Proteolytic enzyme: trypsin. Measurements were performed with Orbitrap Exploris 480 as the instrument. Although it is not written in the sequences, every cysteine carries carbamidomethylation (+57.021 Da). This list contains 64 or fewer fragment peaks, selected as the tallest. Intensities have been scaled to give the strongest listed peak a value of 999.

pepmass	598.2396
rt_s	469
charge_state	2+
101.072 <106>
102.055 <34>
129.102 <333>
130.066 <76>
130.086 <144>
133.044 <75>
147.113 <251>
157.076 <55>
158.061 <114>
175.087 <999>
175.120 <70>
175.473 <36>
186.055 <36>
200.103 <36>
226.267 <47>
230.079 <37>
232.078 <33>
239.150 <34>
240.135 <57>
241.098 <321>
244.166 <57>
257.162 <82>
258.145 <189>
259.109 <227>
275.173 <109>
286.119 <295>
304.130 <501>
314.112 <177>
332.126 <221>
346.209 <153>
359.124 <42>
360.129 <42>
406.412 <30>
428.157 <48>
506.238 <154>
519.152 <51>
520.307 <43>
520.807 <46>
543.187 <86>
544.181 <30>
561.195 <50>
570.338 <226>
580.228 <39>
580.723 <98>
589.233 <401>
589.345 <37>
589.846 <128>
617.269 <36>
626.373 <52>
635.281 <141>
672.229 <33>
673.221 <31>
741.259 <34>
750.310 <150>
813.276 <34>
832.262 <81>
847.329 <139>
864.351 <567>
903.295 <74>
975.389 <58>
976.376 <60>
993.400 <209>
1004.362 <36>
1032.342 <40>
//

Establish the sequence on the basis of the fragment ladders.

Precursor neutral mass is 1194.465 Da (m/z 598.2396, charge state 2+).

We read the y series from the C-terminus, starting from water plus a proton (19.018):
y1 147.113: +128.095 = K
y2 275.173: +128.060 = Q
y3 346.209: +71.036 = A
y4 506.238: +160.029 = C(+57.02)
y5 635.281: +129.043 = E
y6 750.310: +115.029 = D
y7 864.351: +114.041 = N
y8 993.400: +129.049 = E
Delta (MH+ - last y): 202.07 = possibly A + M, or D + S

The b-ion series, read from the N-terminus, with a start of 1.007 (one proton):
b(n) 332.126: +331.119 = residues not identified by this step
b(n) 561.195: +229.069 = possibly D + N

These singly charged ions give only part of the sequence: <gap 202.07>ENDECAQK.

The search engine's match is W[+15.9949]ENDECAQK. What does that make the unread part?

- W[+15.9949]: calculated 202.074, observed 202.07
Total: 1194.461 Da calculated, 1194.465 Da from the precursor.

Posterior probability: 0.90
Peak annotations:
147.113  y1
275.173  y2
346.209  y3
506.238  y4
635.281  y5
750.310  y6
864.351  y7
993.400  y8
332.126  b2
561.195  b4
129.102  y1-H2O
130.086  y1-NH3
257.162  y2-H2O
258.145  y2-NH3
617.269  y5-H2O
847.329  y7-NH3
975.389  y8-H2O
976.376  y8-NH3
314.112  b2-H2O
428.157  b3-H2O
543.187  b4-H2O
672.229  b5-H2O
673.221  b5-NH3
832.262  b6-H2O
903.295  b7-H2O
1032.342  b8-NH3
175.087  a1
304.130  a2
589.233  parent-H2O++
200.103  internal-AQ
230.079  internal-ND
359.124  internal-END
519.152  internal-NDEC
101.072  Q immonium
102.055  E immonium
133.044  C(cam) immonium